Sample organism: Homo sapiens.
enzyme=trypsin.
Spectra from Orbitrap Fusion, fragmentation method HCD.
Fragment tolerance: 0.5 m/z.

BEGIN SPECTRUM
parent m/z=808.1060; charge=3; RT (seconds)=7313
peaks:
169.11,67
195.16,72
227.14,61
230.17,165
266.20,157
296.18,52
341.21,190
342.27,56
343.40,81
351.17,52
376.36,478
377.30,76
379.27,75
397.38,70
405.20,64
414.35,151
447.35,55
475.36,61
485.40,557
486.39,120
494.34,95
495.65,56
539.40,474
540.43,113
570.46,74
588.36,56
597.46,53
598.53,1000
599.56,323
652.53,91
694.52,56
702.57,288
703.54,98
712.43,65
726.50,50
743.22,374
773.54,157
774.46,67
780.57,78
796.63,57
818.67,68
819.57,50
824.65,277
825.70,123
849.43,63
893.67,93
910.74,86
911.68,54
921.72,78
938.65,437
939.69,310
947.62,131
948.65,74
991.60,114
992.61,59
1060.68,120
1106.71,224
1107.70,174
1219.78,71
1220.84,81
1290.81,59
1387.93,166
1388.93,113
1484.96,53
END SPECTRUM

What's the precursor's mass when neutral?
It comes to 2421.296 Da, via (m/z − 1.00728) × 3.

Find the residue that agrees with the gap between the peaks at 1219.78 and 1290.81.
Observed difference: 71.03. Matching residue: alanine (A). Residue mass: 71.04.

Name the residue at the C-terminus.
Lysine, symbol K.

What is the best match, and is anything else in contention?
[TMT6plex]-LAALPENPPAIDW[Dioxidation]AYYK[TMT6plex]
Conf.: highly likely

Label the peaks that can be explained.
343.40 [b1], 376.36 [y1], 377.30 [y1 isotope], 414.35 [b2], 485.40 [b3], 486.39 [b3 isotope], 539.40 [y2], 540.43 [y2 isotope], 598.53 [b4], 599.56 [b4 isotope], 694.52 [y9^2], 702.57 [y3], 703.54 [y3 isotope], 743.22 [y10^2], 773.54 [y4], 774.46 [y4 isotope], 796.63 [a6], 824.65 [b6], 910.74 [a7], 938.65 [b7], 939.69 [b7 isotope], 991.60 [y5], 992.61 [y5 isotope], 1106.71 [y6], 1107.70 [y6 isotope], 1219.78 [y7], 1290.81 [y8], 1387.93 [y9], 1388.93 [y9 isotope], 1484.96 [y10]

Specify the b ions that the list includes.
b1, b2, b3, b4, b6 and b7.

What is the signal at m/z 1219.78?
Ion: y7. m/z: 1219.78. Corresponds to the last 7 residues (IDWAYYK), charge 1+.

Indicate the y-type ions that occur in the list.
y1, y2, y3, y4, y5, y6, y7, y8, y9 and y10.